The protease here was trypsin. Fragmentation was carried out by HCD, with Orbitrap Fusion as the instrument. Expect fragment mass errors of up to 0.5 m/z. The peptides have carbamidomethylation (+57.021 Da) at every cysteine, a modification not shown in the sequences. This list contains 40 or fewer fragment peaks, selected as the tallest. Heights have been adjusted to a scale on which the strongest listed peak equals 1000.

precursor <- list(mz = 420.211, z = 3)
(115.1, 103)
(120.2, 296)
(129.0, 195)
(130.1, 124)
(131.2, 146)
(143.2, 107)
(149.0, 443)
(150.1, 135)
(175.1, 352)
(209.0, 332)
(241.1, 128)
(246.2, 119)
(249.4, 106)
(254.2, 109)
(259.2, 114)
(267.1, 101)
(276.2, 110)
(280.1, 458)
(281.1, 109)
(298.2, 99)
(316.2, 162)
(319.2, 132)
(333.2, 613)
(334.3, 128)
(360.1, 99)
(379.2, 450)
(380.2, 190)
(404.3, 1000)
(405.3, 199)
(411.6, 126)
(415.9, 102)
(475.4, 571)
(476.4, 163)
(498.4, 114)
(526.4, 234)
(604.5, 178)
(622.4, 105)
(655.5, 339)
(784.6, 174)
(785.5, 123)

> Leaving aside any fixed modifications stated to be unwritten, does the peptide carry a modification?
None to report.

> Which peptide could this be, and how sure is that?
AHAVFEEAAGTR
Confidence: 0.99

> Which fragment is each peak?
175.1 (y1) | 276.2 (y2) | 333.2 (y3) | 404.3 (y4) | 475.4 (y5) | 604.5 (y6) | 209.0 (b2) | 280.1 (b3) | 379.2 (b4) | 526.4 (b5) | 655.5 (b6) | 784.6 (b7) | 259.2 (y2-NH3) | 316.2 (y3-NH3) | 120.2 (imm F) | 405.3 (y4 iso1) | 476.4 (y5 iso1)

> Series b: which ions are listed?
b2, b3, b4, b5, b6 and b7.